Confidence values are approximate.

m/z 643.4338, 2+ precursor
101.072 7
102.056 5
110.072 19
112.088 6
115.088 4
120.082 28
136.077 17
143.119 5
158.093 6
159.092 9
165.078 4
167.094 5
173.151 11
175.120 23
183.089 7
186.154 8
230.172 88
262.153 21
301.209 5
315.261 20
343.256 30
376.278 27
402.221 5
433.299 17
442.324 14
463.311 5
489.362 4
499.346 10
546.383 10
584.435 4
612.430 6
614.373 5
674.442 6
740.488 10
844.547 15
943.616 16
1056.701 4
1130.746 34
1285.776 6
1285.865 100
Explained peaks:
prec	1285.87
cleaved tag	230.17
b1	343.26
y1	376.28
a1	315.26
y2	433.30
y7	943.62
y6	844.55
b2	442.32
y3	546.38
b5	740.49
b3	499.35
imm(Q)	101.07
b4	612.43
y4	674.44
a4	584.44
Top hit: [TMT6plex]-IVGLQLGK[TMT6plex]
Probability: 99%
Modifications: a TMT 6/10/11-plex tag on the N-terminus and a TMT 6/10/11-plex tag on K8 | Chemical formula: C54[13C]8H110N12[15N]2O14 | Theoretical neutral mass: 1284.8535 Da | Precursor mass error: -0.4 ppm | Backbone bonds with an ion: 7 of 7 | Protein match: Probable extra-cytoplasmic solute receptor (H16_B0202, Q0K4S1) | Protein positions: 61-68 | Stretches of unproven order: none

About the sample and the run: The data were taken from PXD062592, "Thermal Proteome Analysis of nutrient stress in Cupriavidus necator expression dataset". Sample organism: Cupriavidus necator H16. The sample: strain: H16; material: cells. Proteins were cut into peptides with trypsin. The mass spectrometer was Q Exactive. Where isotope peaks gave a fragment's charge, it was converted to its singly charged m/z.